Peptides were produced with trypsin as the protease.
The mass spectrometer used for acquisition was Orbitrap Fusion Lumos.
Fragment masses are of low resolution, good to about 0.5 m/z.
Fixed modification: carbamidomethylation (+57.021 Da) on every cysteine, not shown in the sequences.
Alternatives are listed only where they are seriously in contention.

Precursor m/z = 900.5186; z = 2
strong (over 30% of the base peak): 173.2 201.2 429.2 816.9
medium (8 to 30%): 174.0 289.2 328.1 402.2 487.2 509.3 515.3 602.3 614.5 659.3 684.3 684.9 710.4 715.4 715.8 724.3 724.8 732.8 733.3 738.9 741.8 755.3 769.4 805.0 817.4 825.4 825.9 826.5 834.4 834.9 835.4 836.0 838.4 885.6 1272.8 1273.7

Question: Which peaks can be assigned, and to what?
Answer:
mz,ion
173.2,a_2+
201.2,b_2+
289.2,y_3+
402.2,y_4+
429.2,b_4+
515.3,y_5+
602.3,y_6+
715.4,y_7+
885.6,y_9+
1272.8,y_13+
1273.7,y_13+ M+1

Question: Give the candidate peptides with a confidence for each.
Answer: TVLDVGCGLGLLSLLAAK
Confidence in the match: 0.99

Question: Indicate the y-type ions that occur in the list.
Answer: y3, y4, y5, y6, y7, y9 and y13.

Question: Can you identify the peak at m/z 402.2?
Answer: The signal at m/z 402.2 is annotated y_4+: the last 4 residues (LAAK), charge 1+.

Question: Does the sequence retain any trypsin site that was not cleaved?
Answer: Missed cleavages: none.